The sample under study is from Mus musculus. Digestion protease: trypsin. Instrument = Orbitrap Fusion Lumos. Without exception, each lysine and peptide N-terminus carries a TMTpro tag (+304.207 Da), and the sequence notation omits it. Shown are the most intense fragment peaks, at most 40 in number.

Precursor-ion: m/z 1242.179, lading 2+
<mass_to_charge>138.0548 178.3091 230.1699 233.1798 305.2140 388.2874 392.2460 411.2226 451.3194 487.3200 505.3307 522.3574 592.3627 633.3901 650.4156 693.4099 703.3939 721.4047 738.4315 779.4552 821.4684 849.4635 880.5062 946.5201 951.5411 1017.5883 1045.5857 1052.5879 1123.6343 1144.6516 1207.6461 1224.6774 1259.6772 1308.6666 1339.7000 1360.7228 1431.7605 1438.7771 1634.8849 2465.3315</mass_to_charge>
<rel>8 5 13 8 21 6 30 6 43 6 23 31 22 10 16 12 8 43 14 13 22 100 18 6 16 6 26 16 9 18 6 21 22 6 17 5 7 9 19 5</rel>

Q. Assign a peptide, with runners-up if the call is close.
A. SLSEQPVVDTATATEQAK
Chance of being right: 99%

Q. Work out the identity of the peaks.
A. 305.2140 [tag ion]; 392.2460 [b1]; 411.2226 [internal PVVD]; 451.3194 [y1]; 487.3200 [b2-H2O]; 505.3307 [b2]; 522.3574 [y2]; 592.3627 [b3]; 633.3901 [y3-NH3]; 650.4156 [y3]; 693.4099 [a4]; 703.3939 [b4-H2O]; 721.4047 [b4]; 779.4552 [y4]; 821.4684 [a5]; 849.4635 [b5]; 880.5062 [y5]; 946.5201 [b6]; 951.5411 [y6]; 1017.5883 [a7]; 1045.5857 [b7]; 1052.5879 [y7]; 1123.6343 [y8]; 1144.6516 [b8]; 1207.6461 [y9-NH3]; 1224.6774 [y9]; 1259.6772 [b9]; 1339.7000 [y10]; 1360.7228 [b10]; 1431.7605 [b11]; 1438.7771 [y11]; 1634.8849 [y13]

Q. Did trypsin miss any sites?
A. No site was missed.